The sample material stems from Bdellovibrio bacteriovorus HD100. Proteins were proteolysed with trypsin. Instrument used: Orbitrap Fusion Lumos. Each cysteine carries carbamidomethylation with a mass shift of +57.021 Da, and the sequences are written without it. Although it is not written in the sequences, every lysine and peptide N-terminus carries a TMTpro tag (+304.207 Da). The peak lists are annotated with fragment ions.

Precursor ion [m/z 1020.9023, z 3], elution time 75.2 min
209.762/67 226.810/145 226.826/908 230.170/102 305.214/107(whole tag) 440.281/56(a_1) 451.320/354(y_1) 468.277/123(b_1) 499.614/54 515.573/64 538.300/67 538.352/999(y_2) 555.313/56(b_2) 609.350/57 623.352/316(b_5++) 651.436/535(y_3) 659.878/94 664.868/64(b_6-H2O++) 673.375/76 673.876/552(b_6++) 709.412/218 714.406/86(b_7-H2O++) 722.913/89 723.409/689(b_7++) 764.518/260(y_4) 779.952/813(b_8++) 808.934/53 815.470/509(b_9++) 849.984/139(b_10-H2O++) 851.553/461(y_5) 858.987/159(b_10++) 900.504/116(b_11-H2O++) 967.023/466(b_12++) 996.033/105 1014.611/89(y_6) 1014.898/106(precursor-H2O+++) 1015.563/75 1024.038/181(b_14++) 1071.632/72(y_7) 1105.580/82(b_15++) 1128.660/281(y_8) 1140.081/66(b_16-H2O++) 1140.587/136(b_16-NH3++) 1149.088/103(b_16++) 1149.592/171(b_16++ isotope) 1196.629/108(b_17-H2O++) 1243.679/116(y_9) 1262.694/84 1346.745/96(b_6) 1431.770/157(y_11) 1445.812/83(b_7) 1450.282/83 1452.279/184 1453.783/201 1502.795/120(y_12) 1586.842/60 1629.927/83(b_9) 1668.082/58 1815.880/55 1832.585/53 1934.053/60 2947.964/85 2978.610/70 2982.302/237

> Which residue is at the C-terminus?
K, that is, lysine.

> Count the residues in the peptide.
The peptide is 20 residues long.

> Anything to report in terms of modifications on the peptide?
No, nothing to report.

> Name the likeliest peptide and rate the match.
YSKEETVLASTDGGYSLISK
How sure: high, 99%

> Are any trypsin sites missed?
1 left uncut: after K3.